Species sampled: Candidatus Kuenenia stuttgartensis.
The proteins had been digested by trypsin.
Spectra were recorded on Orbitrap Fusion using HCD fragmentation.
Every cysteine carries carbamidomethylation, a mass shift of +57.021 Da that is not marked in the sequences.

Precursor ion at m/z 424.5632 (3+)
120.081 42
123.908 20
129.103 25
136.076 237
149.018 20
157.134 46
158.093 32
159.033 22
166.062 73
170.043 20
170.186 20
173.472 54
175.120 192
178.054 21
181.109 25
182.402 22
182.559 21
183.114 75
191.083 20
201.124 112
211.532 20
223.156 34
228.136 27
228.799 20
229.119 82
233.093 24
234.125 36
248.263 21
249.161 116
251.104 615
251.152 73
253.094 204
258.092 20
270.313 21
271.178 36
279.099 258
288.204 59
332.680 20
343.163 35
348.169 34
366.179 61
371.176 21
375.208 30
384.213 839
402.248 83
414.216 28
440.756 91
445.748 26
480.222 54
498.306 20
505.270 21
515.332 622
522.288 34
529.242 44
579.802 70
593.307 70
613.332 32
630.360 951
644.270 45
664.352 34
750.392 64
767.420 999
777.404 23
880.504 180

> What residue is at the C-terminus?
R = arginine.

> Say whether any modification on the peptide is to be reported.
Negative.

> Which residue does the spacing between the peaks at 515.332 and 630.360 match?
Gap: 115.028 | Match: aspartate (D) | Residue mass: 115.027

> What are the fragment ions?
175.120 y1 +R | 288.204 y2 +L | 402.248 y3 +N | 515.332 y4 +L | 630.360 y5 +D | 767.420 y6 +H | 384.213 y6++ | 880.504 y7 +I | 440.756 y7++ | 522.288 y8++ +Y | 579.802 y9++ +D | 229.119 b2 +ID | 505.270 b4 +YI | 158.093 y1-NH3 | 271.178 y2-NH3 | 498.306 y4-NH3 | 613.332 y5-NH3 | 750.392 y6-NH3 | 375.208 y6-H2O++ | 201.124 a2 | 223.156 int IH-CO | 228.136 int LN | 251.104 int DY-CO | 251.152 int IH | 253.094 int HD | 279.099 int DY | 343.163 int DLN | 366.179 int IHD | 414.216 int YIH | 480.222 int HDLN | 529.242 int DYIH | 136.076 Y immonium

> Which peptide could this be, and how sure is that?
IDYIHDLNLR - very high

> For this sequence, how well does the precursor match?
theoretical_mz=424.5629; error=+0.6 ppm.

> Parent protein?
Multifunctional fusion protein (aroD, Q1Q0M3, Kuenenia stuttgartiensis), residues 37 to 46.